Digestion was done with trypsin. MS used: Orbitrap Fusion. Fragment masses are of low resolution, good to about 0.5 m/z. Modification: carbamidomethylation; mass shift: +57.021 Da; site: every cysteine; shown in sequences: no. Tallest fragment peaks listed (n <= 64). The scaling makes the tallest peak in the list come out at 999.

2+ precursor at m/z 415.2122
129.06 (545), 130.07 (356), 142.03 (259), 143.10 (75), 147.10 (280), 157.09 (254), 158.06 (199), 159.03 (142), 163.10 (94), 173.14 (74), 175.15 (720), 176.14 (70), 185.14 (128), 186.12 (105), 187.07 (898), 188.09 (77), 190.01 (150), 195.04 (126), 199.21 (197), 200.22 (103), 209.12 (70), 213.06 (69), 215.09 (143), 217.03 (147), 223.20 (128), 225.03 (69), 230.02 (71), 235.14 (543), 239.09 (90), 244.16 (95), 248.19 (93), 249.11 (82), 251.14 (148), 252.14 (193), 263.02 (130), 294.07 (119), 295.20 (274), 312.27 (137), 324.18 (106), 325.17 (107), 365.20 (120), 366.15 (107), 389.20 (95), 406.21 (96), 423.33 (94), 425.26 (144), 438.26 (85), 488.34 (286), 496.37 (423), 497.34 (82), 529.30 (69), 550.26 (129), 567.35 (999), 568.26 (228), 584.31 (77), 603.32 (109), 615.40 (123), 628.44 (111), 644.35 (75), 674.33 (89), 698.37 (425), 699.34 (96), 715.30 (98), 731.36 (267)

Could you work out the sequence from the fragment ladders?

The neutral mass of the precursor (m/z 415.2122, 2+) is 828.410 Da.

The y ladder begins at 19.018 (water plus a proton) and is read from the C-terminus:
y1 175.15: +156.13 = R
y2 312.27: +137.12 = H
y3 425.26: +112.99 = L/I
y4 496.37: +71.11 = A
y5 567.35: +70.98 = A
y6 698.37: +131.02 = M
Difference between MH+ and the last y ion: 131.05 = M

Peptide match MMAALHR; calc. mass 828.410 Da. Note that the steps do not separate L from I.

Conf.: high
Explained peaks:
y1-H2O: 157.09
y1: 175.15
a2: 235.14
b2: 263.02
y2-NH3: 295.20
y2: 312.27
p-H2O 2+: 406.21
y3: 425.26
y4: 496.37
y4 M+1: 497.34
y5: 567.35
y5 M+1: 568.26
y6: 698.37
y6 M+1: 699.34